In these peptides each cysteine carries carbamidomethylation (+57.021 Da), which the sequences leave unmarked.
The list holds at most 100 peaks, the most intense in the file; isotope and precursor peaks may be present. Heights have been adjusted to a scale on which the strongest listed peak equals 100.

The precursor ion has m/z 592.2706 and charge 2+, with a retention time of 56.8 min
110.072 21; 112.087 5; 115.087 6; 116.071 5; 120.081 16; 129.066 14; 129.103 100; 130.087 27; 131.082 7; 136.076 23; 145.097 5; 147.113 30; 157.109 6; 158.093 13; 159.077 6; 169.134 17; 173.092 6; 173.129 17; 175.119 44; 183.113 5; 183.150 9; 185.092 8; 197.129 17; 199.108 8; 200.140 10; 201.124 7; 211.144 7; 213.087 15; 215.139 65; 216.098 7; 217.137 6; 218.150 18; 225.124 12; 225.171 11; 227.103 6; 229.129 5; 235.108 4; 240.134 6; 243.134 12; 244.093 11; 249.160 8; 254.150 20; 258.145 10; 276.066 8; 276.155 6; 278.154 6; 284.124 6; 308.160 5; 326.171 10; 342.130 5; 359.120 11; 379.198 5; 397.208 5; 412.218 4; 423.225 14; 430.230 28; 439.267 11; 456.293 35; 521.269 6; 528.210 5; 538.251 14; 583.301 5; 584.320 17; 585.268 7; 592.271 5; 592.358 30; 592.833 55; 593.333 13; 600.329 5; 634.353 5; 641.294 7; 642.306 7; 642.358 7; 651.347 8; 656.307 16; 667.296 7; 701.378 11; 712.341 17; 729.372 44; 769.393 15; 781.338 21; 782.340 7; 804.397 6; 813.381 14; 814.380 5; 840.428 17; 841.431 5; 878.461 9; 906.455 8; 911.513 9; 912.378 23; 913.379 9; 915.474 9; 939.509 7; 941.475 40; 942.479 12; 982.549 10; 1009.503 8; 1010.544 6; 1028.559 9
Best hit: ASLMNEDFEK
Confidence: 99%
Modified residues: none | Theoretical neutral mass: 1182.5227 Da | Error: +3.3 ppm | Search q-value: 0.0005 | Order taken from the database: A1-S2
Annotation: 120.081 immonium F, 129.103 y1-H2O, 130.087 y1-NH3, 131.082 a2, 147.113 y1, 159.077 b2, 254.150 b3-H2O, 258.145 y2-H2O, 276.155 y2, 423.225 y3, 538.251 y4, 592.271 precursor^2, 667.296 y5, 781.338 y6, 782.340 y6+i, 912.378 y7, 913.379 y7+i

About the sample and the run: Sampled organism(s): Mus musculus. Sample details: strain: C57BL/6J; material: isolated lung alveolar type 2 cells; genotype: Sftpc I73T knock-in (I73T/CreERT). Enzymatic digestion was performed using trypsin. Instrument used: Q Exactive HF. Fragmentation used: HCD.